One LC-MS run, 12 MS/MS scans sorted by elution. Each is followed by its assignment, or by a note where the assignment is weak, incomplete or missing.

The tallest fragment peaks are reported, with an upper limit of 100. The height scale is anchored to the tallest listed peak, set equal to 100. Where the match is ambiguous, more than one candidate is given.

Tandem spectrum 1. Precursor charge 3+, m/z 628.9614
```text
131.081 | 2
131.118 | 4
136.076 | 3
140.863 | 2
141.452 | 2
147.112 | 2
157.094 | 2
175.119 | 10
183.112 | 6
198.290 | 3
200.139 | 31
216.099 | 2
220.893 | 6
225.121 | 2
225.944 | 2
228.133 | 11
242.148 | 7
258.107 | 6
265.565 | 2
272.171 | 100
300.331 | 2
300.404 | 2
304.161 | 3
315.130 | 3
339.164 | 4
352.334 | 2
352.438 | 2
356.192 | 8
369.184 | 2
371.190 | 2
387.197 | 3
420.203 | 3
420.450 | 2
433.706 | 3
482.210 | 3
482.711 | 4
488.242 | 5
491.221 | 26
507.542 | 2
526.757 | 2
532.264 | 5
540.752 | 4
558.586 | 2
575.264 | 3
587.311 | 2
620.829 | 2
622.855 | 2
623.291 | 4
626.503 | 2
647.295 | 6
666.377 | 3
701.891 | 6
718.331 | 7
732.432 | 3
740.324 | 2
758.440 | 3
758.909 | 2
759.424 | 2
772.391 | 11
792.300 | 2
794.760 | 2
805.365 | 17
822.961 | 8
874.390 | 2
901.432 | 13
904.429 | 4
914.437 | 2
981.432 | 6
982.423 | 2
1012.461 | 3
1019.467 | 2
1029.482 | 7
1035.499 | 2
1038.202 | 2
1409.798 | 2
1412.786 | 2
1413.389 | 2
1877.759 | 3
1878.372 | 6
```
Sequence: HSRELNEDVSADVEER
Estimated probability: 0.99
Bonds covered: 10 of 15; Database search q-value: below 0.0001
Assignments: {"491.221": "b8++", "805.365": "y7", "175.119": "y1", "718.331": "y6", "647.295": "y5", "981.432": "b8", "532.264": "y4", "482.711": "b8-NH3++", "904.429": "y8", "540.752": "b9++", "623.291": "precursor-NH3+++", "575.264": "b10-H2O++", "304.161": "y2", "433.706": "b7++", "482.210": "b8-H2O++", "369.184": "b6++", "874.390": "y15++", "1019.467": "y9"}
Looks chimeric with: NLQEGQVTDPR/2 at m/z 628.81, with b2 228.133, y2 272.171, b3 356.192, y3 387.197, y4 488.242, y5 587.311, y7 772.391, y8 901.432

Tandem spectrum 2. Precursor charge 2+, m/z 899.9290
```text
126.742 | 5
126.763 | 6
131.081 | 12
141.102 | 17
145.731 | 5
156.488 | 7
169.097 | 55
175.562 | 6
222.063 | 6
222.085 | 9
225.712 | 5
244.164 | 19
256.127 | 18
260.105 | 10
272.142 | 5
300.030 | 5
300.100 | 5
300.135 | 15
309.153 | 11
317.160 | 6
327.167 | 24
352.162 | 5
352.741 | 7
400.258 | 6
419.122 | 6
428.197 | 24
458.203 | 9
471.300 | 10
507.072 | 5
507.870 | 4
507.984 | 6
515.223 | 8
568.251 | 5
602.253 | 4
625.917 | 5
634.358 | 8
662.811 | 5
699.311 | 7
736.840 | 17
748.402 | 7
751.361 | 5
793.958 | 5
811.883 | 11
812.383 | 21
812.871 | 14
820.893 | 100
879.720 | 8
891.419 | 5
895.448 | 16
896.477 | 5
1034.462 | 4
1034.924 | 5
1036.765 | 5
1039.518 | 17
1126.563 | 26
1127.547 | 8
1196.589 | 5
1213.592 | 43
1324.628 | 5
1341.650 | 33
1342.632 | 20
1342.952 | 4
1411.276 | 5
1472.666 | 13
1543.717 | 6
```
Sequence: SAPAMQSSGSFNYARPK
Estimated probability: 0.99
Bonds covered: 12 of 16; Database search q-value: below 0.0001
Assignments: {"820.893": "y15++", "169.097": "AP internal", "1213.592": "y11", "1341.650": "y12", "1126.563": "y10", "327.167": "b4", "812.383": "y15-NH3++", "244.164": "y2", "256.127": "b3", "736.840": "y13++", "141.102": "AP-CO internal", "1039.518": "y9", "300.135": "PAM internal", "1472.666": "y13", "131.081": "a2", "309.153": "b4-H2O", "811.883": "y15-H2O++", "260.105": "MQ internal", "471.300": "y4", "458.203": "b5", "634.358": "y5", "515.223": "PAMQS internal", "748.402": "y6", "400.258": "y3", "1543.717": "y14", "1324.628": "y12-NH3", "1196.589": "y11-NH3", "568.251": "b6-H2O", "891.419": "precursor-NH3++", "662.811": "y12-NH3++", "602.253": "PAMQSS internal"}

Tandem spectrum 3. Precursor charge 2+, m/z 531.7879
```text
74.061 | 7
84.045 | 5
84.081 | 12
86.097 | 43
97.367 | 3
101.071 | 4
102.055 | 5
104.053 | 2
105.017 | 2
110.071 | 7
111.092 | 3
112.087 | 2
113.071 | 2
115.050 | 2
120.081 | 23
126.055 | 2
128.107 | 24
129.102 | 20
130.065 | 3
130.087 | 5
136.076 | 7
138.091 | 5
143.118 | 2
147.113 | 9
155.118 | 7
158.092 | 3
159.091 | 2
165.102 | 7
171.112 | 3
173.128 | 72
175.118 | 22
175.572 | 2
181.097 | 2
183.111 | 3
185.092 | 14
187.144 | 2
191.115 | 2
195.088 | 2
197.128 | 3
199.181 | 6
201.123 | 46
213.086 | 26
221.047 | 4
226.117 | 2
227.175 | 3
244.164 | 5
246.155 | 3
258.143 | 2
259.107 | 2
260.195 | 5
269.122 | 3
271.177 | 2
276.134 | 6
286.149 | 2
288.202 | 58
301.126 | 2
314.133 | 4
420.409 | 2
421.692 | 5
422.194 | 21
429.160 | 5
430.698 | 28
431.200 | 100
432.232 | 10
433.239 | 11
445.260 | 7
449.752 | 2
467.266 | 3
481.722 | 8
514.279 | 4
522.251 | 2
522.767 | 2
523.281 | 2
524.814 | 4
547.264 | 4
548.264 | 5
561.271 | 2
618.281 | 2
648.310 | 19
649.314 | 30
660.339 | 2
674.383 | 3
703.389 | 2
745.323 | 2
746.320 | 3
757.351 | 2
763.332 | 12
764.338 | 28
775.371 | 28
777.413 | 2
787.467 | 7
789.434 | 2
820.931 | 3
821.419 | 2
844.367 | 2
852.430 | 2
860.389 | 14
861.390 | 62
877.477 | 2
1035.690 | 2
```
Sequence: ERFAGVDIR
Estimated probability: 0.98
Bonds covered: 6 of 8; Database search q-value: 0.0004
Assignments: {"288.202": "y2", "86.097": "immonium L/I", "775.371": "b7", "120.081": "immonium F", "175.118": "y1", "276.134": "FAG internal", "102.055": "a1", "84.045": "immonium E-H2O", "467.266": "y8++", "158.092": "y1-NH3", "269.122": "b2-NH3", "112.087": "immonium R-NH3", "523.281": "precursor-NH3++", "777.413": "y7", "757.351": "b7-H2O", "561.271": "b5", "271.177": "y2-NH3", "286.149": "b2", "660.339": "b6"}
Looks chimeric with: VTPDTDWAR/2 at m/z 530.76, with b2 201.123, y2 246.155, y3 432.232, y5 648.310, y6 763.332, y7 860.389

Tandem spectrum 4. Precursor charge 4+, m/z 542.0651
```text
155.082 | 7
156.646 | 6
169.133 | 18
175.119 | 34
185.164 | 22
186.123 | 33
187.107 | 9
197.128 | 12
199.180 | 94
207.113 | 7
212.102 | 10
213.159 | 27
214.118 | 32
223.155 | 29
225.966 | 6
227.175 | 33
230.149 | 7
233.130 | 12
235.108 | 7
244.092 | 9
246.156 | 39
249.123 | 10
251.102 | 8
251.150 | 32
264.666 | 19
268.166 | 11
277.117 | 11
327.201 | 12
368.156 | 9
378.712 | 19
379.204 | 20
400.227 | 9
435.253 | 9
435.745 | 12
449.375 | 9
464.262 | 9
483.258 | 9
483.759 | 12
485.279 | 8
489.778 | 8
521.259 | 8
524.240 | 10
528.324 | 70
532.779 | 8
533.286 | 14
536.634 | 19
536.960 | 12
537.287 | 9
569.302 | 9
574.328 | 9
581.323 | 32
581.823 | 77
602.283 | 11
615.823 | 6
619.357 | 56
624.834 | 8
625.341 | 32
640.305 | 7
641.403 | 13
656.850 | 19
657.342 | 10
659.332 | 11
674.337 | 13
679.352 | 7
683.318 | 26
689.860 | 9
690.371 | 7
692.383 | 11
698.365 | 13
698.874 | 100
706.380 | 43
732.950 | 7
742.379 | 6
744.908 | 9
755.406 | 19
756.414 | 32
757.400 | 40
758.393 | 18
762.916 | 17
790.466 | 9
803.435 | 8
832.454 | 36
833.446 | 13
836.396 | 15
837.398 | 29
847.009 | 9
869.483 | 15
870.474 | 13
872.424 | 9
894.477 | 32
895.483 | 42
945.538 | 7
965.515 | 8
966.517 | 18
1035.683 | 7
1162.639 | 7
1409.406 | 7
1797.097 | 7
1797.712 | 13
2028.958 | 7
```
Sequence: TKDQLDSTGRPLVILPQRK
Estimated probability: 0.90
Bonds covered: 8 of 18; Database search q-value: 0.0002
Assignments: {"528.324": "y4", "706.380": "b13++", "264.666": "y4++", "656.850": "b12++", "762.916": "b14++", "641.403": "y5", "790.466": "y14++", "847.009": "y15++", "230.149": "b2", "732.950": "y13++"}

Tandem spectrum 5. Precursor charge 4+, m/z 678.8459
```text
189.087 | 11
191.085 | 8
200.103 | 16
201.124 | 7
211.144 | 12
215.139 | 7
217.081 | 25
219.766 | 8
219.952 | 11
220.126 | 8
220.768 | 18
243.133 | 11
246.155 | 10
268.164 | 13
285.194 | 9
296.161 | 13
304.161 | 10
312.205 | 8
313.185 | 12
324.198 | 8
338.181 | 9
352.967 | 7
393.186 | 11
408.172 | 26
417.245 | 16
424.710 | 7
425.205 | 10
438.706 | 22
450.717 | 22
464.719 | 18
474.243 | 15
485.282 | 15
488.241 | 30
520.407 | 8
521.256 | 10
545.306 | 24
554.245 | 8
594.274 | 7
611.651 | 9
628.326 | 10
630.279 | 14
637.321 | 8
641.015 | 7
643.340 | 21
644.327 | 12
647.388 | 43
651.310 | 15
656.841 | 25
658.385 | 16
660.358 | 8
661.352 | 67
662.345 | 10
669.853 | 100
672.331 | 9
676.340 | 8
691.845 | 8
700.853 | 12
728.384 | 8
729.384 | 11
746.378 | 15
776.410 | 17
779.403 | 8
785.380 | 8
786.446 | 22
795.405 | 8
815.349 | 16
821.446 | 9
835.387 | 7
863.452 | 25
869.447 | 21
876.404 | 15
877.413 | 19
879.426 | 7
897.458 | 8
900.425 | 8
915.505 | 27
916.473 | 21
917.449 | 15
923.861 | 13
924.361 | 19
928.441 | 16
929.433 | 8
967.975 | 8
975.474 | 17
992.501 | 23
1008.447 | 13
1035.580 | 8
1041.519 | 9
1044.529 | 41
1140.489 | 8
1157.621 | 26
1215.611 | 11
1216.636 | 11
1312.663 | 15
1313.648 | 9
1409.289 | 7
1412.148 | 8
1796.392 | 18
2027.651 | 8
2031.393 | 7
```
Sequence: GRGGEHGPQVPLSQPPEDELDRLTK
Estimated probability: 0.60
Also possible: something else - 0.40
Assignments: {"488.241": "b10++", "656.841": "y11++", "438.706": "b9++", "869.447": "y15++", "975.474": "b10", "1312.663": "y11", "876.404": "b9", "700.853": "b14++", "1215.611": "y10", "691.845": "b14-H2O++", "594.274": "b6"}

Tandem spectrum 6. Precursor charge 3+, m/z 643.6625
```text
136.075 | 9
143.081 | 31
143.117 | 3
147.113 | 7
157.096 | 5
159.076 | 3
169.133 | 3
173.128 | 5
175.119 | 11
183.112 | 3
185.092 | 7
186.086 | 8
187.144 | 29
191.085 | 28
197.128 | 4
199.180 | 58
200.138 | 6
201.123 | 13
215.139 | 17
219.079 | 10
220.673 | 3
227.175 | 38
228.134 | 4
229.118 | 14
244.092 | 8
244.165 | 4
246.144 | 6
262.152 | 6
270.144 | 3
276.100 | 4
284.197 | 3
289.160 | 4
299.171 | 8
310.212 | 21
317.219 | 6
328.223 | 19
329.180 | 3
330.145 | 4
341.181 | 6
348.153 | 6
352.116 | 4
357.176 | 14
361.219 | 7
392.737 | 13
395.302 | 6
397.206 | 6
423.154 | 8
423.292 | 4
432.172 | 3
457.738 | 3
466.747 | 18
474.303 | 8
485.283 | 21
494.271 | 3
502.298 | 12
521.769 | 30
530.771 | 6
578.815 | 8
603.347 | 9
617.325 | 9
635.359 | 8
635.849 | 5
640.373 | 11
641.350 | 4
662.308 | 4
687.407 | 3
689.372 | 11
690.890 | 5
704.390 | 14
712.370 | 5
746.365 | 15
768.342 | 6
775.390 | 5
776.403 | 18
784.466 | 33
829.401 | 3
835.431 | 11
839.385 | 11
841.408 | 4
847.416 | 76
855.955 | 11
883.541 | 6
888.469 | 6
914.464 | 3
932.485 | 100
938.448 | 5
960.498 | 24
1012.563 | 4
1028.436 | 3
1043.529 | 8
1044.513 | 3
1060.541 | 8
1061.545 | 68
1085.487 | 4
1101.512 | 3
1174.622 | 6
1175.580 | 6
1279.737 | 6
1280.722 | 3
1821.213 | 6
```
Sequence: SMGTGDTPGLEVPSSPLRK
Estimated probability: 0.90
Bonds covered: 9 of 18; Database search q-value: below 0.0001
Assignments: {"784.466": "y7", "191.085": "a2", "392.737": "y7++", "640.373": "y12++", "855.955": "y17++", "219.079": "b2", "147.113": "y1", "1279.737": "y12", "883.541": "y8", "200.138": "y3-NH3++", "690.890": "y13++", "1012.563": "y9", "276.100": "b3", "687.407": "y6", "1028.436": "b11-H2O"}

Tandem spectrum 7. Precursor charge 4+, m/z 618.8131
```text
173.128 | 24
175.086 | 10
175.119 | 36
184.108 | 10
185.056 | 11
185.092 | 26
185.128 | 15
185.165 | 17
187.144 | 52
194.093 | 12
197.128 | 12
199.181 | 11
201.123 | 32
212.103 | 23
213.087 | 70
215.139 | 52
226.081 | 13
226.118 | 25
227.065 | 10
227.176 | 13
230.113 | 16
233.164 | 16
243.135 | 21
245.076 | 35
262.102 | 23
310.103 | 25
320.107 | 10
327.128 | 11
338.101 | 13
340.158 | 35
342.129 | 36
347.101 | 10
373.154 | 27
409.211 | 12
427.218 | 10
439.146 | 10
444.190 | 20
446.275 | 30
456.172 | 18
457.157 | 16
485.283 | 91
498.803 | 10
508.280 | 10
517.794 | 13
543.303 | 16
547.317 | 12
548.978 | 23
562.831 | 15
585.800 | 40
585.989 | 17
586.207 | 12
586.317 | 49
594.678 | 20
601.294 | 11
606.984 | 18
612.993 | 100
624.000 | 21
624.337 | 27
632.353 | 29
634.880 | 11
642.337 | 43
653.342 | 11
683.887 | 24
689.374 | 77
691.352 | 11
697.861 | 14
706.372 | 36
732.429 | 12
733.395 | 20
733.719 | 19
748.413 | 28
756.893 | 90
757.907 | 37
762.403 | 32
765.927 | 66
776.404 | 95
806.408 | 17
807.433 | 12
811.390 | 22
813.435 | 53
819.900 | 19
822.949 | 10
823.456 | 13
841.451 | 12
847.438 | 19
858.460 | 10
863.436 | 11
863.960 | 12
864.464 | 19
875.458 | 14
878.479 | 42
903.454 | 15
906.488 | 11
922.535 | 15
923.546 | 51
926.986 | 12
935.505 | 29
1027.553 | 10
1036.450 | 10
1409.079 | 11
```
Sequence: KGLFPFTHVKIFDPQNPDENE
Estimated probability: 0.90
Bonds covered: 7 of 20; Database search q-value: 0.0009
Assignments: {"765.927": "b13++", "878.479": "b15++", "245.076": "y2-NH3", "446.275": "b4", "935.505": "b16++", "624.337": "b16+++ isotope", "262.102": "y2", "624.000": "b16+++", "585.989": "b15+++", "543.303": "b14+++", "926.986": "b16-NH3++", "634.880": "b11++"}

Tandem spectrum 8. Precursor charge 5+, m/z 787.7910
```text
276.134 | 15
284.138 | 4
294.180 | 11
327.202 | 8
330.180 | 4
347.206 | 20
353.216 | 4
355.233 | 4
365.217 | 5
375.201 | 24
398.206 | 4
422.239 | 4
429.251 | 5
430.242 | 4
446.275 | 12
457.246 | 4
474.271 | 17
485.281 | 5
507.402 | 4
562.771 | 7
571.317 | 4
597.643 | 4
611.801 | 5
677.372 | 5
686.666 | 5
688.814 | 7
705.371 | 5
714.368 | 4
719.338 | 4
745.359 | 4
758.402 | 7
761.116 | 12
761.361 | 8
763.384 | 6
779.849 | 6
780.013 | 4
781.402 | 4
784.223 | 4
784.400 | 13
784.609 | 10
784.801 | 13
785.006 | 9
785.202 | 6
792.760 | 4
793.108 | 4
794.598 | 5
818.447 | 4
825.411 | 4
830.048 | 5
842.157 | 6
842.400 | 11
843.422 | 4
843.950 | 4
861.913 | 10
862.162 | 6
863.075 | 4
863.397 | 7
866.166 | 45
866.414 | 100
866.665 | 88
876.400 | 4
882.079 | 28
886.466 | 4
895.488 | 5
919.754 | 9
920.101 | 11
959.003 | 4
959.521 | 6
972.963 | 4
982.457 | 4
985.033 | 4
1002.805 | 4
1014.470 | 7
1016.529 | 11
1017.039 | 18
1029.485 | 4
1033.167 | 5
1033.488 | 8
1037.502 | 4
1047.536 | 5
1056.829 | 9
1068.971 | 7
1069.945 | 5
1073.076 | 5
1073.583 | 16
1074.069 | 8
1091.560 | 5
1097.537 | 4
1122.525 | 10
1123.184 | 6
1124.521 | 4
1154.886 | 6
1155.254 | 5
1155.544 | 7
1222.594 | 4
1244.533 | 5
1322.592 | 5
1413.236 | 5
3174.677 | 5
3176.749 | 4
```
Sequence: FAGVVPPVAGPWLGVEWDNPERGKHDGSHEGTVYFK
Estimated probability: 0.98
Bonds covered: 18 of 35; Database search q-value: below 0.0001
Assignments: {"882.079": "y23+++", "375.201": "b4", "347.206": "a4", "474.271": "b5", "276.134": "b3", "784.400": "precursor-NH3^5", "446.275": "a5", "294.180": "y2", "1056.829": "y28+++", "919.754": "y24+++", "327.202": "AGVV internal", "688.814": "y12++", "562.771": "y10++", "830.048": "y21+++", "895.488": "b10", "686.666": "y18+++", "1033.167": "y27+++", "365.217": "PPVA internal", "1322.592": "y23++", "1029.485": "y18++", "1124.521": "y10", "714.368": "y6", "422.239": "PPVAG internal", "863.075": "y22+++", "571.317": "b6", "353.216": "GVVP internal", "457.246": "y3", "825.411": "y7-H2O", "843.422": "y7"}

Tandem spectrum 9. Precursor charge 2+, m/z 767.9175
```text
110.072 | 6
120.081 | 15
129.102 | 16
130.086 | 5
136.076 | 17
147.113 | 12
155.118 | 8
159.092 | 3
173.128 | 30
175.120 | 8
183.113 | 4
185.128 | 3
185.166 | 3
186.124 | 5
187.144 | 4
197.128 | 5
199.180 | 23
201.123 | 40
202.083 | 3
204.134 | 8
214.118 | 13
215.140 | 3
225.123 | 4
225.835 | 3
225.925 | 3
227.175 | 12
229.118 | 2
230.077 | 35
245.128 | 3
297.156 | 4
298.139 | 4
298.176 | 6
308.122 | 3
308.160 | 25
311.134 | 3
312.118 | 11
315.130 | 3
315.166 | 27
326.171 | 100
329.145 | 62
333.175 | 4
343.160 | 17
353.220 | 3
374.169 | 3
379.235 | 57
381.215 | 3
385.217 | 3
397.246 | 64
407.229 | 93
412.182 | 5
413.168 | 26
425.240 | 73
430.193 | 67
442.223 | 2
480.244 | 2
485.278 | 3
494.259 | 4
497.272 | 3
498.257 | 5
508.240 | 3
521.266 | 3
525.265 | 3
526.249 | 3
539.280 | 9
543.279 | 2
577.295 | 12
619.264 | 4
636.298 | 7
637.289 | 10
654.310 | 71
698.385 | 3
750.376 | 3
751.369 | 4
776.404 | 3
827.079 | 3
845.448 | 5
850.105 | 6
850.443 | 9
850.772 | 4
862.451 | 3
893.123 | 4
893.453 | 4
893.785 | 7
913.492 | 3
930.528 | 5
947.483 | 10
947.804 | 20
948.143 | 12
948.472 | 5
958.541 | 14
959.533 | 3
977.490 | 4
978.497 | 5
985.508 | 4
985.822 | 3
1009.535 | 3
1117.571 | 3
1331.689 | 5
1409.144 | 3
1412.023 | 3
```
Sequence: RIDALEFLPFEGK
Estimated probability: 0.90
Bonds covered: 8 of 12; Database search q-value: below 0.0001
Assignments: {"315.166": "y3-H2O", "129.102": "y1-H2O", "120.081": "immonium F", "958.541": "b8", "147.113": "y1", "577.295": "y5", "204.134": "y2", "948.472": "y8-H2O", "186.124": "y2-H2O", "130.086": "y1-NH3", "1331.689": "b11", "845.448": "b7", "333.175": "y3", "698.385": "b6", "385.217": "b3", "480.244": "y4"}

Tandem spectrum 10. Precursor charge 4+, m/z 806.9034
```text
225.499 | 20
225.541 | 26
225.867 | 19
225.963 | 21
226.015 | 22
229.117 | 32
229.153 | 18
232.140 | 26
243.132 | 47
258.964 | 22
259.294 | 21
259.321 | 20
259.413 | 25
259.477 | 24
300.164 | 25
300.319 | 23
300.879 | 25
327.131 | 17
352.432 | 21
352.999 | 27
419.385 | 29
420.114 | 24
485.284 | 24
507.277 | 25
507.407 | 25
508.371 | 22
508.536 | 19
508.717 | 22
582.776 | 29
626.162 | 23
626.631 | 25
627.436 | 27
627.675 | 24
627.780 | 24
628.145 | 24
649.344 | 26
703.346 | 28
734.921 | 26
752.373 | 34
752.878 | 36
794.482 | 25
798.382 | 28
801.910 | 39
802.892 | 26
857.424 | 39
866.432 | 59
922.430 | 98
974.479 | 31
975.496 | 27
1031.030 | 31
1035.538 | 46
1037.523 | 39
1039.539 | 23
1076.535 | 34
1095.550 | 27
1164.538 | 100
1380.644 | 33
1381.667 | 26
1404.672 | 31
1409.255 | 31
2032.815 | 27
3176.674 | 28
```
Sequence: SLRTEYGDLELCIEVVDNVQDAIDHIHK
Estimated probability: 0.90
Bonds covered: 11 of 27; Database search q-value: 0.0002
Assignments: {"1164.538": "b10", "922.430": "b8", "866.432": "y15++", "801.910": "y14++", "857.424": "y15-H2O++", "752.878": "y13++ isotope", "752.373": "y13++", "1076.535": "y9", "1380.644": "b12", "974.479": "y17++", "1404.672": "y12", "1031.030": "y18++", "582.776": "b10++", "1095.550": "y19++", "649.344": "y5", "802.892": "b14-H2O++"}

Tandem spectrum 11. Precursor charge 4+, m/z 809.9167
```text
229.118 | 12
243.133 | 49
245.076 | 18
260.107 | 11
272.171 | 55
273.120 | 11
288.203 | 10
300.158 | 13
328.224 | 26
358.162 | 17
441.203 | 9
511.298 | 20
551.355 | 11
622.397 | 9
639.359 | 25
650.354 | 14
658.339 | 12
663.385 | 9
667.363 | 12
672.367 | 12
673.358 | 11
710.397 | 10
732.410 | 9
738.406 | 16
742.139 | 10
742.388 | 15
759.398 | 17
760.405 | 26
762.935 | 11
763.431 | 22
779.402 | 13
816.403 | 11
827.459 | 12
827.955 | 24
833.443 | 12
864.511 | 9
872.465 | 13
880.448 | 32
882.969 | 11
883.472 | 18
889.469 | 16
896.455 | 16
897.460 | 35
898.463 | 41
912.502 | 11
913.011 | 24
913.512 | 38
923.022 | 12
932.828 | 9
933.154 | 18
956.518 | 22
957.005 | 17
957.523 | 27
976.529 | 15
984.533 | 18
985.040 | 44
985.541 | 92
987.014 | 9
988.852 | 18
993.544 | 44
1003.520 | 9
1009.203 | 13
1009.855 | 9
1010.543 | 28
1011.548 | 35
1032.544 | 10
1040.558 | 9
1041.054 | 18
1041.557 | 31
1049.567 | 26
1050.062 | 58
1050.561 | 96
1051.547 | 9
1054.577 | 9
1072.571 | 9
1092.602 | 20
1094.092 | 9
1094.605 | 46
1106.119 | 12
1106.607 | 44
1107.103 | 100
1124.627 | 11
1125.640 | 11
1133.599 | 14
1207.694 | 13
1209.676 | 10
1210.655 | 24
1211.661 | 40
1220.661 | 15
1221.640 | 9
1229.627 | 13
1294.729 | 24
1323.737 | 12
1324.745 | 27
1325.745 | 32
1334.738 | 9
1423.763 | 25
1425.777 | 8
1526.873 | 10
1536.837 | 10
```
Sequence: SANPAMQLDRFIQVCTQLQVLTEAFREK
Estimated probability: 0.90
Bonds covered: 12 of 27; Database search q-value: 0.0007
Assignments: {"1050.561": "y27+++", "993.544": "y8", "880.448": "y7", "956.518": "y24+++", "1092.602": "y9", "933.154": "y23+++ isotope", "988.852": "y25+++", "883.472": "y15++ isotope", "976.529": "y8-NH3", "1220.661": "y10", "650.354": "y5", "1229.627": "b22++", "779.402": "y6", "833.443": "y14++", "882.969": "y15++", "273.120": "b3", "932.828": "y23+++", "441.203": "b5"}

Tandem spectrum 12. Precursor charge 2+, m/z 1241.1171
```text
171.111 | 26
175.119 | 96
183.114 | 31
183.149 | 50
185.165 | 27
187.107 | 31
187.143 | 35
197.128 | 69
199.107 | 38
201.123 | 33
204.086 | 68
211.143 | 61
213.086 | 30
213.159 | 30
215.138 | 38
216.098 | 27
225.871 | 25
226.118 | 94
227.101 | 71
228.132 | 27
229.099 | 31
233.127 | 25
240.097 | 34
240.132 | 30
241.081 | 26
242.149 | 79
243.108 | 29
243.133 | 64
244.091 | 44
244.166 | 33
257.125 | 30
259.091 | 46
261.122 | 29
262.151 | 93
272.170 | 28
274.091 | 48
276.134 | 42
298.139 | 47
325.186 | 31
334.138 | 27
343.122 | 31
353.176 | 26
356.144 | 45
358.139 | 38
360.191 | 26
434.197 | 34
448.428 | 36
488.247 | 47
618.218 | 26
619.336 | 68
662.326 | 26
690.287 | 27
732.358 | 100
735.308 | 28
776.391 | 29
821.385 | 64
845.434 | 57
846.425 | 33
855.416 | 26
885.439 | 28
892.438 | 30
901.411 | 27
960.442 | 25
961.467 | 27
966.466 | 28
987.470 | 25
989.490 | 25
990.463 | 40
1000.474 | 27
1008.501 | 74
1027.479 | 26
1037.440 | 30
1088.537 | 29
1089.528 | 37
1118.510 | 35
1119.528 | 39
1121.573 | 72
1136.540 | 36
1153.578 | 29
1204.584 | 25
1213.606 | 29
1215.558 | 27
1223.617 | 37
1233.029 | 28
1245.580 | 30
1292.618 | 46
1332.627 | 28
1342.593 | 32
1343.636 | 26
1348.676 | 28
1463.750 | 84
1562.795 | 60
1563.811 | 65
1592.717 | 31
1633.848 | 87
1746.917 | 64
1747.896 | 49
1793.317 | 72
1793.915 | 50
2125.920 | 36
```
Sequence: DGSTATCVLAVDNILYIANLGDSR
Estimated probability: 0.90
Bonds covered: 11 of 23; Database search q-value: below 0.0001
Assignments: {"732.358": "y7", "175.119": "y1", "262.151": "y2", "1633.848": "y15", "1463.750": "y13", "1008.501": "y9", "1121.573": "y10", "1563.811": "y14 isotope", "1746.917": "y16", "1562.795": "y14", "845.434": "y8", "434.197": "y4", "343.122": "b4-H2O", "735.308": "b8", "1000.474": "b11-H2O", "901.411": "b10-H2O", "618.218": "b7-H2O", "1343.636": "b14-NH3"}

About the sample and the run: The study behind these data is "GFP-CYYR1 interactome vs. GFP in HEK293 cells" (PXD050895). The sample comes from Homo sapiens. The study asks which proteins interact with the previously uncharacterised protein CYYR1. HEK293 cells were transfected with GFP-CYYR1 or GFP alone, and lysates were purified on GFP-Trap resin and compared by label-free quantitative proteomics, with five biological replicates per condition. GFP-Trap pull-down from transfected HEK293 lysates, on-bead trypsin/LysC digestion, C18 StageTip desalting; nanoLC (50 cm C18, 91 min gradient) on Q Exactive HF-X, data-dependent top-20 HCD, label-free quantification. Sample details: strain: HEK293; material: cell lysate; extract: GFP-Trap affinity pull-down. The protease used was trypsin. The measurements used Q Exactive HF-X as the mass spectrometer and HCD for fragmentation.